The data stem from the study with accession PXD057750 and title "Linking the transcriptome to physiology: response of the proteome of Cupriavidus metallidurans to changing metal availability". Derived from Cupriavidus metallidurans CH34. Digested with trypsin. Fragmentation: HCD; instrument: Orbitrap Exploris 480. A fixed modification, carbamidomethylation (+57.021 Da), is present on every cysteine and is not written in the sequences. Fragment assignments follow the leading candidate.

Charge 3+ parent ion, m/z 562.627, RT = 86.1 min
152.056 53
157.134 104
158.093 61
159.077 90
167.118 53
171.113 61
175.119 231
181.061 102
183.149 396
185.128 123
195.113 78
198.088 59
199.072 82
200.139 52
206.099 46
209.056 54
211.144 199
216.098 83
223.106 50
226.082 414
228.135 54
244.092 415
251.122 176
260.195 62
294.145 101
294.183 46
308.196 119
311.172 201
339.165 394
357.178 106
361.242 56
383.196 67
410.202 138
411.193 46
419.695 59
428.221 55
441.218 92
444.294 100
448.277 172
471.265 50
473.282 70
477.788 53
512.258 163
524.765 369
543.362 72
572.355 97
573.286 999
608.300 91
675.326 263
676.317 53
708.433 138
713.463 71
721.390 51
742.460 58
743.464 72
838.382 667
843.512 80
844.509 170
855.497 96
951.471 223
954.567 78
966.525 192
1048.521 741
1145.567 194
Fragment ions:
175.12  y1
441.22  y3
512.26  y4
675.33  y5
838.38  y6
419.70  y6++
951.47  y7
1048.52  y8
524.77  y8++
1145.57  y9
573.29  y9++
244.09  b2
357.18  b3
428.22  b4
158.09  y1-NH3
226.08  b2-H2O
339.17  b3-H2O
410.20  b4-H2O
411.19  b4-NH3
216.10  a2
157.13  int(LA-CO)
167.12  int(PP-CO)
183.15  int(LP-CO)
185.13  int(LA)
195.11  int(PP)
200.14  int(NL-CO)
211.14  int(LP)
228.14  int(NL)
308.20  int(LPP)
Call: ENLALPPIYYAHER, probability 99%
Intensity explained: 69% | Protein match: Sulfate adenylyltransferase subunit 2 (cysD, Q1LJJ0) | Protein positions: 222-235 | Organism: Cupriavidus metallidurans | Measured neutral mass: 1684.859 Da | Order not shown by the fragments: E1-N2, H12-E13